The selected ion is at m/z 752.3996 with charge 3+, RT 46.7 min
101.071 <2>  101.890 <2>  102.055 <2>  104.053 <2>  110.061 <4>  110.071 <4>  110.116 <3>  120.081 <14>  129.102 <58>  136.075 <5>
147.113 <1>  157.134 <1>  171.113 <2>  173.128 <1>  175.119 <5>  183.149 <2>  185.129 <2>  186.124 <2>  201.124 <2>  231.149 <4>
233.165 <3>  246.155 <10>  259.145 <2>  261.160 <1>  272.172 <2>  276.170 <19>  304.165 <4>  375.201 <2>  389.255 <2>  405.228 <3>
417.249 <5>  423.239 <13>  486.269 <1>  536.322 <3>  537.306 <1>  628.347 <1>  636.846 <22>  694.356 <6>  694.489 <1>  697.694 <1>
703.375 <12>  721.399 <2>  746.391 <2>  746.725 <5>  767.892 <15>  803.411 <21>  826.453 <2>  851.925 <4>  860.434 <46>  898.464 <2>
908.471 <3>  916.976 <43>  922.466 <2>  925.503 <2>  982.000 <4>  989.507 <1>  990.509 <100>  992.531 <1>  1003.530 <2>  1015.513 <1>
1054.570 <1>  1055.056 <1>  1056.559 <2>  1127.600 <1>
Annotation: 175.12 [y1]; 246.16 [y2]; 375.20 [y3]; 636.85 [y11^2]; 694.36 [y12^2]; 767.89 [y13^2]; 803.41 [y14^2]; 860.43 [y15^2]; 916.98 [y16^2]; 990.51 [y17^2]; 703.38 [y18^3]; 276.17 [b2]; 423.24 [b3]; 536.32 [b4]; 721.40 [b6]; 826.45 [y7-NH3]; 1056.56 [y9-NH3]; 1127.60 [y10-NH3]; 851.93 [y15-NH3^2]; 982.00 [y17-NH3^2]; 259.15 [b2-NH3]; 405.23 [b3-H2O]; 746.39 [p-H2O^3]; 746.73 [p-NH3^3]; 157.13 [internal-LA-CO]; 185.13 [internal-LA]; 233.17 [internal-FL-CO]; 261.16 [internal-FL]; 389.26 [internal-KFL]; 101.07 [Imm-Q]; 102.06 [Imm-E]; 104.05 [Imm-M]; 120.08 [Imm-F]
Top hit: FKFLNAFDQAMVRLAQEAR
Estimated confidence: 99%
Chemical formula: C102H159N29O27S
Precursor mass error: +3.9 ppm
Matched intensity: 75%
Bond coverage: 11 of 18
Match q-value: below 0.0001
Source protein: 1,4-alpha-glucan branching enzyme (Amuc_1751, B2UML3)
Position in protein: 550-568
Taxon: Akkermansia muciniphila
Precursor neutral mass: 2254.177 Da
Order not shown by the fragments: Q9-Q16

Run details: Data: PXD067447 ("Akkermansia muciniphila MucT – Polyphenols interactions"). This one is from Akkermansia muciniphila ATCC BAA-835. Proteolysis: trypsin. The mass spectrometer used was Orbitrap Exploris 480, with HCD as the fragmentation method.